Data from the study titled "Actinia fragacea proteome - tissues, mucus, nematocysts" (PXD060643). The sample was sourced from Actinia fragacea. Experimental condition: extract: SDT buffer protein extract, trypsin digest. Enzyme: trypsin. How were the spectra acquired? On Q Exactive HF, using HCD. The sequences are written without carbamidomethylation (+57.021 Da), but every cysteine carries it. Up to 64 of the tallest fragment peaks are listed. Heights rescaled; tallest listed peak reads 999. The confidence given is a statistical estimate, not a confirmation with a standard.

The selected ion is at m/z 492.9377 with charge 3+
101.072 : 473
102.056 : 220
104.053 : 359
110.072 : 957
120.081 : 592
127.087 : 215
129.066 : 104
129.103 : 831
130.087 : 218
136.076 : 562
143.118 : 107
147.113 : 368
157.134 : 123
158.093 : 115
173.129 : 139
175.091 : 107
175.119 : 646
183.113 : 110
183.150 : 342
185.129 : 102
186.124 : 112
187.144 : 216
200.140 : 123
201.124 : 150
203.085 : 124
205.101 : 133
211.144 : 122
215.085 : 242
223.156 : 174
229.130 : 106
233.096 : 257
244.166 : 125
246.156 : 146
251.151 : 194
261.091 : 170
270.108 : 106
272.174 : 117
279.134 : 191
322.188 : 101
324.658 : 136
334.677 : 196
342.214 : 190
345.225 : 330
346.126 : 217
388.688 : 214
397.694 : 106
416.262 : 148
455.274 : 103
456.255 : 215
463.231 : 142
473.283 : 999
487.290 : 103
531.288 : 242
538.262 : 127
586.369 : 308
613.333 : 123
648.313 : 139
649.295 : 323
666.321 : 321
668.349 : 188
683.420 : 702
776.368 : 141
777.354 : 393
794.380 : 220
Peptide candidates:
- QTLHGEQPLQVAR - 0.99
PTMs: none
Elemental formula: C63H105N21O20
Calculated mass: 1475.7845 Da
Precursor mass error: +4.6 ppm
Bond coverage: 7 of 12
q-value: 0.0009
Source protein: 26S proteasome regulatory subunit 7 (LOC116293885, A0A6P8HXC7)
Residues: 86-98
Precursor neutral mass: 1475.791 Da
Order not fixed by the main ion series: Q1-E6
Annotated peaks: a1 at 101.072 | E immonium at 102.056 | H immonium at 110.072 | y1-NH3 at 158.093 | y1 at 175.119 | internal-PL-CO at 183.150 | internal-PL at 211.144 | internal-LH-CO at 223.156 | y2-NH3 at 229.130 | y2 at 246.156 | internal-LH at 251.151 | b6-H2O(2+) at 324.658 | y6(2+) at 342.214 | y3 at 345.225 | b7-H2O(2+) at 388.688 | b7(2+) at 397.694 | y4-H2O at 455.274 | y4-NH3 at 456.255 | b4-NH3 at 463.231 | y4 at 473.283 | y5 at 586.369 | b6-H2O at 648.313 | b6-NH3 at 649.295 | b6 at 666.321 | y6 at 683.420 | b7-H2O at 776.368 | b7-NH3 at 777.354 | b7 at 794.380